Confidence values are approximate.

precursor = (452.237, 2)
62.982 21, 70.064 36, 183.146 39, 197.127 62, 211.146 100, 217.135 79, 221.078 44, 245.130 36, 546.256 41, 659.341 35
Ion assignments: y5 (546.256), y6 (659.341), b2 (245.130), a2 (217.135), int. PI (211.146), imm P (70.064)
Peptide call: FPIANGER [tentative]
Measured neutral mass: 902.459 Da

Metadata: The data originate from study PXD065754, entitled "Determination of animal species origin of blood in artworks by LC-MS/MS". Conditions of this sample: extract: tryptic peptide digest. The digesting enzyme was trypsin. Spectra from timsTOF HT.